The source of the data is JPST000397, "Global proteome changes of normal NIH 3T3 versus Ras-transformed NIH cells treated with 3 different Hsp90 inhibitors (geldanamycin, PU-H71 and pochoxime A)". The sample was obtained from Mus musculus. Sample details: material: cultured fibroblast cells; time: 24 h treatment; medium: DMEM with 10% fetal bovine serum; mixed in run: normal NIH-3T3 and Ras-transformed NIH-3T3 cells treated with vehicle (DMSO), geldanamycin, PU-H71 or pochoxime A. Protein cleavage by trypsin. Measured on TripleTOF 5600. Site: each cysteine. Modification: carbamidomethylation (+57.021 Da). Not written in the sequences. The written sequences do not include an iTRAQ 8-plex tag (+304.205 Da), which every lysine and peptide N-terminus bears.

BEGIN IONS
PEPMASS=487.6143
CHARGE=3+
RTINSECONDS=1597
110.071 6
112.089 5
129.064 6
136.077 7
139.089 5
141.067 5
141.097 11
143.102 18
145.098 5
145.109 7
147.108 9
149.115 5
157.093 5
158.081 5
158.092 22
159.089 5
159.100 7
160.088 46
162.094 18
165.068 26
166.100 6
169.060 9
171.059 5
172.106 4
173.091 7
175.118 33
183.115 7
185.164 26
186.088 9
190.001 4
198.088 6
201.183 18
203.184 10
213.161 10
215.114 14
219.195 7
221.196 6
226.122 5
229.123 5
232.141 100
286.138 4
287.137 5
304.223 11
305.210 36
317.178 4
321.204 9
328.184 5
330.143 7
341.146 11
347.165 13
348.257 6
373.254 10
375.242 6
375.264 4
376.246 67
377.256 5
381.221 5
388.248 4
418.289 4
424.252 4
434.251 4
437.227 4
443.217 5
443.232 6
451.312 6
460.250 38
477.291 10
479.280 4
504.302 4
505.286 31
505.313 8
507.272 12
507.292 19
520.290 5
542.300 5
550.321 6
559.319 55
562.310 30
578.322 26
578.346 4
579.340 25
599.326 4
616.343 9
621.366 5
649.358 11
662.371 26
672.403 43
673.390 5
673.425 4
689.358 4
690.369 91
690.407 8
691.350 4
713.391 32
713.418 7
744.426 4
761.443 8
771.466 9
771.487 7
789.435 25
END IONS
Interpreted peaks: 232.141 (y2), 690.369 (b4), 376.246 (b1), 559.319 (y5), 672.403 (y6), 460.250 (y4), 305.210 (whole tag), 175.118 (y1), 505.286 (b2), 562.310 (b3), 662.371 (a4), 185.164 (internal VL-CO), 789.435 (b5), 158.092 (y1-NH3), 215.114 (y2-NH3), 347.165 (y3), 477.291 (a2), 213.161 (internal VL), 771.466 (y7), 186.088 (internal GQ), 761.443 (a5), 330.143 (y3-NH3), 348.257 (a1), 328.184 (internal VLD), 443.217 (y4-NH3), 286.138 (internal LDG)
Candidates:
1. AEGQVLVLDGR (secure)
Theoretical neutral mass: 1459.8301 Da | Precursor error: -6.2 ppm | Matched intensity: 54% | Cleavages seen: 10 of 10 | Source protein: Large ribosomal subunit protein uL13 (Rpl13a, P19253) | Residues: 2-12 | Observed mass: 1459.821 Da
Probably mixed in: AMAAVPQDVVR (3+), giving 373.254 (y3), 578.322 (b3), 649.358 (b4), 713.391 (y6)